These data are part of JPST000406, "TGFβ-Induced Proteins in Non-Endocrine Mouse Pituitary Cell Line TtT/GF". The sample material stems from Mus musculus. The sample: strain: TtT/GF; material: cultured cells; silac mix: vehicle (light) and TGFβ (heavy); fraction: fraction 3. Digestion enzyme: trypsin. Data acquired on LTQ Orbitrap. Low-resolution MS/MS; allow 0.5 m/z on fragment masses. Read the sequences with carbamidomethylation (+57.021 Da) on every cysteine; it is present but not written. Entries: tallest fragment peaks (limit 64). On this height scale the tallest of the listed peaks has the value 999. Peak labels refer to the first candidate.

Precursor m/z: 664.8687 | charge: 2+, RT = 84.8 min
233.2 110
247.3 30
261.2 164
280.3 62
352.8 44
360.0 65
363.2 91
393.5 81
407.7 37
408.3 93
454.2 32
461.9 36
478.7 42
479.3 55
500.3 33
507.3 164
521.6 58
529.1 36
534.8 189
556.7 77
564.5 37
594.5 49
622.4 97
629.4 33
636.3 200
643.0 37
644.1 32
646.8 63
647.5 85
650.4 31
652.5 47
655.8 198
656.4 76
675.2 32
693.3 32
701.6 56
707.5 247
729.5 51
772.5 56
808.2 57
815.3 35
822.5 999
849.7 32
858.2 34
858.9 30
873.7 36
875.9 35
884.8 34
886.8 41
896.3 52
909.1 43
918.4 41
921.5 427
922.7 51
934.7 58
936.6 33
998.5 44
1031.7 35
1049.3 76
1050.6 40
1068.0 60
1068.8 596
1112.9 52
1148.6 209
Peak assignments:
  233.2 a2
  261.2 b2
  280.3 y2
  393.5 y3
  408.3 b3
  479.3 a4
  507.3 b4
  521.6 y4
  534.8 y9++
  622.4 b5
  636.3 y5
  655.8 precursor-H2O++
  707.5 y6
  822.5 y7
  918.4 b8-H2O
  921.5 y8
  922.7 y8 13C
  936.6 b8
  1031.7 b9-H2O
  1050.6 y9-H2O
  1068.8 y9
  1148.6 b10
Peptide: FLFVDADQIVR(+6) - secure
Mods: a heavy SILAC label on R11; Molecular formula: C56[13C]6H95N15O17; Theoretical neutral mass: 1327.7232 Da; Error: -0.2 ppm; Matched intensity: 68%; Bonds covered: 9 of 10; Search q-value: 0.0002; Protein's organism: Mus musculus; Residues whose order the peaks leave open: F1-L2